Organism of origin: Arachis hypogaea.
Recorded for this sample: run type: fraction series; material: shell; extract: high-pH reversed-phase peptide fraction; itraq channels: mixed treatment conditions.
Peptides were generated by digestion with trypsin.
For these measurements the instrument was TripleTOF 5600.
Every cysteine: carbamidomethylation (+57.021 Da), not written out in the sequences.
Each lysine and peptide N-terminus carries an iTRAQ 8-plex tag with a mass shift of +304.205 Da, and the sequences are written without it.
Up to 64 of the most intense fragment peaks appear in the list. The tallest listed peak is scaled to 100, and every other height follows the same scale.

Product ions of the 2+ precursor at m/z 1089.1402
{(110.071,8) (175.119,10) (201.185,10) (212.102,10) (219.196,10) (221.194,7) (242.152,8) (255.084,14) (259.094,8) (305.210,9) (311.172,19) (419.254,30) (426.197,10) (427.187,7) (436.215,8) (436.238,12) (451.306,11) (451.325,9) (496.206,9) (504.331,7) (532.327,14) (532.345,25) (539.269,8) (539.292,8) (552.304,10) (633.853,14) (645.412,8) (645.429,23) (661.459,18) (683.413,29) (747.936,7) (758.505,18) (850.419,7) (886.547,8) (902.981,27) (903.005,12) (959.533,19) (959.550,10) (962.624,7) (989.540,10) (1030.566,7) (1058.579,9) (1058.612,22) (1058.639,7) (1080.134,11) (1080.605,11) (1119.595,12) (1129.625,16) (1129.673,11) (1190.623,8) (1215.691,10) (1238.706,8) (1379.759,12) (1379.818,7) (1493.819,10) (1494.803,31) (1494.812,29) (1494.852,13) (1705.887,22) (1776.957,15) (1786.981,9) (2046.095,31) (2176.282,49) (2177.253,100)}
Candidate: LNDDNLLLSTLPLK
ID confidence: 0.90
Mass error: -12.4 ppm
Intensity explained: 9%
Backbone bonds with an ion: 5 of 13
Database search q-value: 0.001
Residues the ladder does not order: L1-N2, D3-L6, S9-L11, P12-L13
Labelled peaks: b2 532.345, y3 661.459, precursor-18^2+ 1080.134, b8 1215.691, b6 989.540, y1 451.325, y6 962.624